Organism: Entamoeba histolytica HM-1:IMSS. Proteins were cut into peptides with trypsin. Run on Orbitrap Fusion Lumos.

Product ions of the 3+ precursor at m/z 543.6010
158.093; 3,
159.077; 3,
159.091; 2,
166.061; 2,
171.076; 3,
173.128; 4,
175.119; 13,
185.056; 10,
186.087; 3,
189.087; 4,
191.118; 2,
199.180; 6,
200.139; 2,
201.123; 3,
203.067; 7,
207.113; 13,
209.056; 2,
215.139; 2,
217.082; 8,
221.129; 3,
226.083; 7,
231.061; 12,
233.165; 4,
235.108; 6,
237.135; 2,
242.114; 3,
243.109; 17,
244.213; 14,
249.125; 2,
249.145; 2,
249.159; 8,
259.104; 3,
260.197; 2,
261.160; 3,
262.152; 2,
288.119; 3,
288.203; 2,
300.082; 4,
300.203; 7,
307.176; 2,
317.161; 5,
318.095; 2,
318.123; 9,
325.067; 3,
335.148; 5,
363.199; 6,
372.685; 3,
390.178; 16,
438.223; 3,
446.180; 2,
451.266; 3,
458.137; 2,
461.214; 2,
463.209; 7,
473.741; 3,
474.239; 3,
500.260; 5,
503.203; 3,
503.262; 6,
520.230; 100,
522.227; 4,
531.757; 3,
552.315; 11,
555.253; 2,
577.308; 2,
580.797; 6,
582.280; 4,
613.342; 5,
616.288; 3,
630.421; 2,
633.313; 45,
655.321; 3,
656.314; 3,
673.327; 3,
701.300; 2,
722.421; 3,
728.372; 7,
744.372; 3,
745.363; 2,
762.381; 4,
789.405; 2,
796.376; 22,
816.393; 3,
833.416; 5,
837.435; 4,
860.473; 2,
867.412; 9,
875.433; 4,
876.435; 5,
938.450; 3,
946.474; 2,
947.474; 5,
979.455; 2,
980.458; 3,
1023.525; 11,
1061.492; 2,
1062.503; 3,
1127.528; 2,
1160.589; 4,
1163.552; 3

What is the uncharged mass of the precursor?
1627.781 Da, i.e. (m/z − 1.00728) × 3.

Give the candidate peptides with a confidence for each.
NQFISTAAYLGQC[Carbamidomethyl]R 0.99

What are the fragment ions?
y1-NH3+ at 158.093, ST-H2O internal at 171.076, IS-CO internal at 173.128, y1+ at 175.119, GQ internal at 186.087, ST internal at 189.087, IS internal at 201.123, AY-CO internal at 207.113, b2-NH3+ at 226.083, FI-CO internal at 233.165, AY internal at 235.108, b2+ at 243.109, FI internal at 261.160, y5++ at 317.161, y2-NH3+ at 318.123, y2+ at 335.148, b3+ at 390.178, y3-NH3+ at 446.180, y8-NH3++ at 461.214, y3+ at 463.209, y4-NH3+ at 503.203, b4+ at 503.262, y4+ at 520.230, y10-NH3++ at 555.253, y5-NH3+ at 616.288, y5+ at 633.313, b6-H2O+ at 673.327, b7-H2O+ at 744.372, b7+ at 762.381, y6+ at 796.376, b8-NH3+ at 816.393, b8+ at 833.416, y7+ at 867.412, y8+ at 938.450, b9-NH3+ at 979.455
Probable second peptide in the scan: DDSFTDAFDLHTSR (3+, m/z 542.91): b2+ at 231.061, y2+ at 262.152, b3+ at 318.095, y3+ at 363.199, y4+ at 500.260, y5+ at 613.342, y6+ at 728.372, y7+ at 875.433, y8+ at 946.474